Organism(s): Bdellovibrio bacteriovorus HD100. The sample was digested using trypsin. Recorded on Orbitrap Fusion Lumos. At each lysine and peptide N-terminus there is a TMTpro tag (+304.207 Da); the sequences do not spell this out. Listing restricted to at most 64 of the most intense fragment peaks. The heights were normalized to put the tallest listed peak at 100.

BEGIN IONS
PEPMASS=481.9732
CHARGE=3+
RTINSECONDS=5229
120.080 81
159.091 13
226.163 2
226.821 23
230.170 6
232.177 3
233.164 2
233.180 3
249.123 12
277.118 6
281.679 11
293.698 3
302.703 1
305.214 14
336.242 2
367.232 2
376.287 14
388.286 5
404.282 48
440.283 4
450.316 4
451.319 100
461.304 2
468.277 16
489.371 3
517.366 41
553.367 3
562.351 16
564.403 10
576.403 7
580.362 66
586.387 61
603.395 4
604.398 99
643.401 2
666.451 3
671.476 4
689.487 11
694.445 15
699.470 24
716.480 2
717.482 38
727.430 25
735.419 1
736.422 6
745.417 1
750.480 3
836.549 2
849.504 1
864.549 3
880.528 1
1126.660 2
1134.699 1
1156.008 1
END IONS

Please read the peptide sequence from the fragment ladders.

For precursor m/z 481.9732 and charge 3+: neutral mass 1442.898 Da.

With water plus a proton (19.018) as the starting point, the y ladder from the C-terminus reads:
y1 451.319: +432.301 = K(+304.21)
y2 580.362: +129.043 = E
y3 727.430: +147.068 = F
From the final y ion to the full peptide (MH+): 716.48 = a stretch of undetermined residues

b series, read from the N-terminus, beginning at a proton (1.007):
b1 404.282: +403.275 = V with the terminal +304.21
b2 517.366: +113.084 = L/I
b3 604.398: +87.032 = S
b4 717.482: +113.084 = L/I
b5 864.549: +147.067 = F
Remainder from the last b ion to MH+ minus water: 561.35 = a gap (could be E + K(+304.21), in either order)

The matching peptide is VLSLFEK; 1442.899 Da is its calculated mass. Note that the steps do not separate L from I.

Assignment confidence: 0.99
Labelled peaks:
| m/z | ion |
|---|---|
| 120.08 | imm(F) |
| 226.16 | y1^2+ |
| 249.12 | int FE-CO |
| 277.12 | int FE |
| 281.68 | y2-H2O^2+ |
| 305.21 | cleaved tag |
| 376.29 | a1 |
| 404.28 | b1 |
| 451.32 | y1 |
| 489.37 | a2 |
| 517.37 | b2 |
| 562.35 | y2-H2O |
| 576.40 | a3 |
| 580.36 | y2 |
| 586.39 | b3-H2O |
| 604.40 | b3 |
| 689.49 | a4 |
| 699.47 | b4-H2O |
| 717.48 | b4 |
| 727.43 | y3 |
| 864.55 | b5 |